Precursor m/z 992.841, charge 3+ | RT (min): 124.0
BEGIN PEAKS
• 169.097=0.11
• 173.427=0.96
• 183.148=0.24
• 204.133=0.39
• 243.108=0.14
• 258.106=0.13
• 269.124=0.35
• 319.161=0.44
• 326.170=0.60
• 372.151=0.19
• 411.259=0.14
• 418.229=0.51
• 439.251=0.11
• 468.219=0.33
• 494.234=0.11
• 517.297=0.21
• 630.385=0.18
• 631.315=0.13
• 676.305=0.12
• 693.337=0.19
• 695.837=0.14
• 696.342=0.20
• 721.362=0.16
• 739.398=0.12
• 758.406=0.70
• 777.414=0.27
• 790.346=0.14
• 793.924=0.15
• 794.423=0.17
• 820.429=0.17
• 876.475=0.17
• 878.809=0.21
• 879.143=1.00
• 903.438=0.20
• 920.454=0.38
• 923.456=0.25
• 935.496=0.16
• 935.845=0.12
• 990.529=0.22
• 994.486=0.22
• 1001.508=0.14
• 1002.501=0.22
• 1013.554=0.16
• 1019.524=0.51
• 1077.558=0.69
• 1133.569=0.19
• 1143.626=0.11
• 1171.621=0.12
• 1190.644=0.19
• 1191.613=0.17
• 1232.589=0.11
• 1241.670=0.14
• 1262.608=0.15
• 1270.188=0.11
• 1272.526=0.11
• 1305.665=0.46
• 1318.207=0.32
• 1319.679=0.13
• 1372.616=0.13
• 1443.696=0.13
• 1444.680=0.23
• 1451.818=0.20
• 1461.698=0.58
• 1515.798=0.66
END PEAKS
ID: QAPGNPQGGIVNQEAPIDISNVM[+15.9949]LVVDGK
Reliability: confident, 99%
Not ruled out: -
Mods: oxidation on M23 | Elemental formula: C127H210N36O44S | Explained intensity: 65% | Bonds covered: 18 of 28 | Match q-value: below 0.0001 | Stretches of unproven order: Q1-N5, P6-Q7, G8-I10, Q13-E14, P16-I17, G28-K29
Fragment assignments: y2 204.13, y3 319.16, y4 418.23, y5 517.30, y6 630.39, y7 777.41, y8 876.48, y9 990.53, y10 1077.56, y11 1190.64, y12 1305.67, y14 1515.80, y14²⁺ 758.41, y15²⁺ 793.92, b5 468.22, b7 693.34, b10 920.45, b11 1019.52, b12 1133.57, b15 1461.70, y10-CH4SO 1013.55, y12-CH4SO 1241.67, b7-NH3 676.31, b9-NH3 790.35, b10-NH3 903.44, b11-H2O 1001.51, b11-NH3 1002.50, b15-H2O 1443.70, b15-NH3 1444.68, int(AP) 169.10, int(NQ) 243.11, int(QE) 258.11, int(PGN) 269.12, int(PID) 326.17, int(NQE) 372.15, int(PIDI) 439.25, int(PGNPQ) 494.23, y15²⁺ M+1 794.42

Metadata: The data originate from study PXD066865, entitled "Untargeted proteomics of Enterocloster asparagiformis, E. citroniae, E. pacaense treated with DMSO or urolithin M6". Experimental condition: material: cell lysate; treatment: vehicle (DMSO); time: 4 h. The proteins were cleaved with trypsin. Instrument of acquisition: Orbitrap Fusion.